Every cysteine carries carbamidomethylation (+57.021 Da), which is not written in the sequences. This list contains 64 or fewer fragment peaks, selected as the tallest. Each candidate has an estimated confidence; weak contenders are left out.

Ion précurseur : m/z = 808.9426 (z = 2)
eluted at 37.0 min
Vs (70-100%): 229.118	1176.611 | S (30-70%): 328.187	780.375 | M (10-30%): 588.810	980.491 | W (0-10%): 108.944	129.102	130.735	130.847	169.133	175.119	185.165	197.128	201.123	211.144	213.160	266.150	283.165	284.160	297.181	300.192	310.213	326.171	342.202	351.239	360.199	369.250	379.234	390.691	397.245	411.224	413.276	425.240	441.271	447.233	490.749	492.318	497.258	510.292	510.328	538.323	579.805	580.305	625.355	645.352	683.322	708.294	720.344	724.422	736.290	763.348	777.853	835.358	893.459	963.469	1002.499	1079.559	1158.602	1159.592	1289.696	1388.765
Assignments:
* 1176.611 = y11
* 229.118 = b2
* 328.187 = b3
* 780.375 = y7
* 980.491 = y9
* 588.810 = y11++
* 169.133 = internal-PV-CO
* 201.123 = a2
* 284.160 = internal-PVS
* 893.459 = y8
* 497.258 = y4
* 1079.559 = y10
* 197.128 = internal-PV
* 1289.696 = y12
* 1159.592 = y11-NH3
* 397.245 = internal-LPVS
* 266.150 = internal-PVS-H2O
* 413.276 = a4
* 185.165 = internal-VL-CO
* 441.271 = b4
* 390.691 = y7++
* 342.202 = internal-EVL
* 645.352 = y12++
* 1158.602 = y11-H2O
* 763.348 = y7-NH3
* 213.160 = internal-VL
* 1388.765 = y13
* 683.322 = y6
* 175.119 = y1
* 360.199 = y3
* 490.749 = y9++
* 300.192 = a3
* 310.213 = internal-VLP
* 211.144 = internal-LP
* 538.323 = b5
* 580.305 = y11-H2O++ isotope
* 579.805 = y11-H2O++
* 510.328 = a5
* 724.422 = b7
* 447.233 = y8++
* 963.469 = y9-NH3
Best match: VEVLPVSLPGEHGQR (prob. 99%)
Monoisotopic mass: 1615.8682 Da; Precursor error: +1.5 ppm; Explained intensity: 92%; Bond coverage: 11 of 14; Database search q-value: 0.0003; Source protein: Fibronectin (Fn1, P11276); Organism: Mus musculus; Measured neutral mass: 1615.871 Da; Order taken from the database: V1-E2, G10-E11, G13-Q14

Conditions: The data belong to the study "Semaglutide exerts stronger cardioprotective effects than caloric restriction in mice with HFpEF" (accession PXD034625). The sample under study is from Mus musculus. The sample: material: blood plasma. Digestion of the proteins employed trypsin. Ion dissociation was performed by HCD.